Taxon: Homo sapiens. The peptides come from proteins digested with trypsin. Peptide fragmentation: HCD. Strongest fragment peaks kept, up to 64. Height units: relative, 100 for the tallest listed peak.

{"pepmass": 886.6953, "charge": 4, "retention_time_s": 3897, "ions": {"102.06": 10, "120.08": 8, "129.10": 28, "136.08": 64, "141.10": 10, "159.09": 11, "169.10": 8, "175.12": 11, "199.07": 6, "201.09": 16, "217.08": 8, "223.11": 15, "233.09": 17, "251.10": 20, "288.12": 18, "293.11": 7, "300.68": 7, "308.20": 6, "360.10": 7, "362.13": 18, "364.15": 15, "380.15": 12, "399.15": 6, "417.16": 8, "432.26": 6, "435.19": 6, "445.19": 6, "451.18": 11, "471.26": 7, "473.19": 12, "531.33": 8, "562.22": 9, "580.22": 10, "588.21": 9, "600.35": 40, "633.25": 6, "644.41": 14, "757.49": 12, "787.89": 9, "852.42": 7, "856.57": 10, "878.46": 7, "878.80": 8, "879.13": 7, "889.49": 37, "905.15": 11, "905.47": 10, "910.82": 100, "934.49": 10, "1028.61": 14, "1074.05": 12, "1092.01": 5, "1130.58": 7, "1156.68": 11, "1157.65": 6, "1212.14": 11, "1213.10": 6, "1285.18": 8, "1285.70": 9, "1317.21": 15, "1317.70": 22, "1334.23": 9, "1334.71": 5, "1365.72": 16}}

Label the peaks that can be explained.
175.12 → y1
432.26 → y4
531.33 → y5
644.41 → y6
757.49 → y7
856.57 → y8
1028.61 → y10
1156.68 → y11
1074.05 → y19^2+
1130.58 → y20^2+
1212.14 → y21^2+
1317.21 → y23^2+
878.46 → y23^3+
1365.72 → y24^2+
910.82 → y24^3+
934.49 → y25^3+
251.10 → b2
380.15 → b3
451.18 → b4
580.22 → b5
233.09 → b2-H2O
362.13 → b3-H2O
562.22 → b5-H2O
223.11 → a2
141.10 → internal AP-CO
169.10 → internal AP
199.07 → internal SE-H2O
201.09 → internal EA
217.08 → internal SE
288.12 → internal SEA
293.11 → internal EY
308.20 → internal PPI
364.15 → internal AEY
417.16 → internal SEAE
435.19 → internal AEYA
471.26 → internal PPIY
102.06 → immonium E
136.08 → immonium Y

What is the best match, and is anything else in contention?
1. YSEAEYAPPIYIAEM[+15.9949]EKEEKQGDVILVSGIR: 0.99

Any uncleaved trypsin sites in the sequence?
Uncut after K17 and K20; total 2.

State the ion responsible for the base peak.
The peak at m/z 910.82 comes from y24^3+, that is, the last 24 residues (PPIYIAEMEKEEKQGDVILVSGIR), charge 3+.

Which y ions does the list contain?
y1, y4, y5, y6, y7, y8, y10, y11, y19, y20, y21, y23, y24 and y25.

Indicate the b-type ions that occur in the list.
b2, b3, b4 and b5.